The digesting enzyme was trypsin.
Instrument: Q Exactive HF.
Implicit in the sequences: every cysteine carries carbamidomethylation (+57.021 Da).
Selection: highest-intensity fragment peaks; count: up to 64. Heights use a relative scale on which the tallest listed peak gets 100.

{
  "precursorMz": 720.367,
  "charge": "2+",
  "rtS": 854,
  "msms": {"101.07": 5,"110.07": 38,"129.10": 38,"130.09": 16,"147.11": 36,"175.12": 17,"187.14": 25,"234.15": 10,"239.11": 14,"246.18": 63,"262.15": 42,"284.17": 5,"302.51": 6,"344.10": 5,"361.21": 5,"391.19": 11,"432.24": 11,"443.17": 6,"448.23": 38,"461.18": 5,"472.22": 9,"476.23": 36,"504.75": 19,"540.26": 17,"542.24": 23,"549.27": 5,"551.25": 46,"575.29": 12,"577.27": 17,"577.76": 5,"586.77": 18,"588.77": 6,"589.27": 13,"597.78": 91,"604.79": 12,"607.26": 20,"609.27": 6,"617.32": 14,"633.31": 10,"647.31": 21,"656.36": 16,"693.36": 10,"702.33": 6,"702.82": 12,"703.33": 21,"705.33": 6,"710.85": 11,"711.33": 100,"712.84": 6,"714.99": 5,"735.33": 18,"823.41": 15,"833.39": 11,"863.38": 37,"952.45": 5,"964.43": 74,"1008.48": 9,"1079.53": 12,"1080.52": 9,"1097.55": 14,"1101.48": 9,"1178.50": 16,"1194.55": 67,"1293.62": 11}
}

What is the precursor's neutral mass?
1438.719 Da, from (m/z − 1.00728) × 2.

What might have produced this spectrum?
RGEEHTLGQADVK, probability 99%

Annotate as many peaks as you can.
597.78 b11++
1194.55 b11
246.18 y2
110.07 immonium H
129.10 y1-H2O
147.11 y1
647.31 b12++
504.75 b9++
540.26 b10++
130.09 y1-NH3
823.41 b7
1097.55 y10
239.11 internal-HT
617.32 y6
589.27 b11-NH3++
604.79 y11-H2O++
1079.53 b10
432.24 y4
1293.62 b12
633.31 y12-H2O++
1080.52 y10-NH3
1008.48 b9
472.22 b4
588.77 b11-H2O++
609.27 b5
101.07 immonium Q
549.27 y10++
361.21 y3

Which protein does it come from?
Lamin-B receptor (A0A7M7QEI7), residues 38 to 50.

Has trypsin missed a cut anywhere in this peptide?
The missed-cleavage count is 1, with no cut after R1.